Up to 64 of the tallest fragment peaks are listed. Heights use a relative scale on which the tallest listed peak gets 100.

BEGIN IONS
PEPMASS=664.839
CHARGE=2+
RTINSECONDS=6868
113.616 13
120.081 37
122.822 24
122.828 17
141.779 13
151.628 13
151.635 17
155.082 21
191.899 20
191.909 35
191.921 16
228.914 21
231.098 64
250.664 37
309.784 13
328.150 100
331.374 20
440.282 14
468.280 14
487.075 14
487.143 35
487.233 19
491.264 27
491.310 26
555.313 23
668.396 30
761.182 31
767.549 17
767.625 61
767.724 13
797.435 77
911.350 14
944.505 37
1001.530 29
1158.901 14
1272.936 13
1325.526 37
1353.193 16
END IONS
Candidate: (+304.21)-YSLEFGPPD (secure, 99%)
Mods: a TMTpro tag on the N-terminus
Monoisotopic mass: 1327.6621 Da
Share of listed intensity explained: 43%
Bonds covered: 7 of 8
Measured neutral mass: 1327.663 Da
Order not shown by the fragments: P8-D9
Peak labels:
- 120.08: imm F
- 155.08: int(GP)
- 231.10: y2
- 328.15: y3
- 440.28: a1
- 468.28: b1
- 555.31: b2
- 668.40: b3
- 797.44: b4
- 944.51: b5
- 1001.53: b6

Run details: Derived from Mus musculus. Sample details: material: whole brain; time: postnatal day 21; extract: phosphopeptide immunoaffinity enrichment. Proteins were proteolysed with trypsin. Measured on Orbitrap Fusion (HCD).